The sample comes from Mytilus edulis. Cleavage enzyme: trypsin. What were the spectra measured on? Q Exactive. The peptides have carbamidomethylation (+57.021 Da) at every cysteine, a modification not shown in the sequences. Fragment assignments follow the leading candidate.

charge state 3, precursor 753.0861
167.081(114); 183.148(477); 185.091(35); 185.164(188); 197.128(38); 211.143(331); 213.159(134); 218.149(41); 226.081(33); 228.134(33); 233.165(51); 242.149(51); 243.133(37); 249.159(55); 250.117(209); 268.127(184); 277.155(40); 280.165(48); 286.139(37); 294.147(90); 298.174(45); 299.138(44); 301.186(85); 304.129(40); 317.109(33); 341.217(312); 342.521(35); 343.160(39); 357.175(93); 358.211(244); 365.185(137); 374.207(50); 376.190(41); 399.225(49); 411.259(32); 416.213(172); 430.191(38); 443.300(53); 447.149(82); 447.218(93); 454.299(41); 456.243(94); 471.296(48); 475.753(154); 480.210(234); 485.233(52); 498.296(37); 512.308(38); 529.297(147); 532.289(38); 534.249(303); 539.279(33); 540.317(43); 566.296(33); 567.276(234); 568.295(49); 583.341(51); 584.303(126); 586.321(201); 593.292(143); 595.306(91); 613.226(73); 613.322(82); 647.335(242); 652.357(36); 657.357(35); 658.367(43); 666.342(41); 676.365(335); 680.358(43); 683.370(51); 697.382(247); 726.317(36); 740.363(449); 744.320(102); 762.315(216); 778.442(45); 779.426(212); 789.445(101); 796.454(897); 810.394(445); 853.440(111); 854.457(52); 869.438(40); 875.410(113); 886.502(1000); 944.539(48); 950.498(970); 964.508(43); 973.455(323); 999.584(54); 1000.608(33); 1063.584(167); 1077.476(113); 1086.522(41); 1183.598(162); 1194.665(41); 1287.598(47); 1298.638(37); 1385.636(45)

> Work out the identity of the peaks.
a2 at 185.164; b2 at 213.159; int(PST-H2O) at 268.127; int(PST) at 286.139; y2 at 294.147; y3-CH4SO at 301.186; b3 at 341.217; int(ENV) at 343.160; int(IEN) at 357.175; int(PIF) at 358.211; y3 at 365.185; int(PSTL) at 399.225; y4-CH4SO at 416.213; b4 at 454.299; int(IENV) at 456.243; int(LPIF) at 471.296; y8^2 at 475.753; y4 at 480.210; int(QIEN) at 485.233; int(PSTLL) at 512.308; y5-CH4SO at 529.297; y9^2 at 532.289; b5 at 583.341; int(PIFID) at 586.321; y5 at 593.292; int(PIFIDA) at 657.357; y6-CH4SO at 676.365; b6-NH3 at 680.358; b6 at 697.382; y6 at 740.363; b7-H2O at 778.442; b7-NH3 at 779.426; y7-CH4SO at 789.445; b7 at 796.454; y7 at 853.440; y8-CH4SO at 886.502; y8 at 950.498; y9-CH4SO at 999.584; y9 at 1063.584; b11 at 1194.665

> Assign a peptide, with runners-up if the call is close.
VIQIENVPSTLLPIFIDAM[Oxidation]K
ID confidence: firm

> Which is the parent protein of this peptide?
MRPL48 (MEDL_28399, A0A8S3S5L9), residues 123 to 142.

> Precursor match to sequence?
m/z (calc) = 753.0886; error = -3.3 ppm.